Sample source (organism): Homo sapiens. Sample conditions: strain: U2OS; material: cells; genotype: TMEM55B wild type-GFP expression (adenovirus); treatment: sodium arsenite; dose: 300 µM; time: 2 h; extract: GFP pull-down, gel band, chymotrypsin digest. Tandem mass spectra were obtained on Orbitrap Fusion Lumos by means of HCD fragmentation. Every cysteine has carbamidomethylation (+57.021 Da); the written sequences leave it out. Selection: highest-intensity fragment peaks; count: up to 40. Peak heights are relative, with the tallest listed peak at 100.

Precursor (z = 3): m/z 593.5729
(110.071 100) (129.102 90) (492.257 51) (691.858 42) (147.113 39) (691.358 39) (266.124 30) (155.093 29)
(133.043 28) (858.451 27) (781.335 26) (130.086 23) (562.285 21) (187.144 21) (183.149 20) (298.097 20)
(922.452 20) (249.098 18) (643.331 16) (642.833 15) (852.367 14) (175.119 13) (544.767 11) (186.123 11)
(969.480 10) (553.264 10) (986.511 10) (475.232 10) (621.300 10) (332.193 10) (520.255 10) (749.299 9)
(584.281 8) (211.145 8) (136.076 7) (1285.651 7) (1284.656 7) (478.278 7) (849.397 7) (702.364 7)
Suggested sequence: CHPVDGTCACEPGYR - high
PTMs: only the fixed ones
Elemental formula: C71H107N23O25S3
Theoretical neutral mass: 1777.6971 Da
Mass error: -0.1 ppm
Bond coverage: 6 of 14
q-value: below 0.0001
Source protein: Scavenger receptor class F member 2 (SCARF2, Q96GP6)
Residues the ladder does not order: C1-H2, P3-C8, P12-Y14
Assignments: 110.071: imm. H; 133.043: a1; 136.076: imm. Y; 175.119: y1; 298.097: b2; 475.232: y4-NH3; 492.257: y4; 621.300: y5; 749.299: b7-H2O; 781.335: y6; 852.367: y7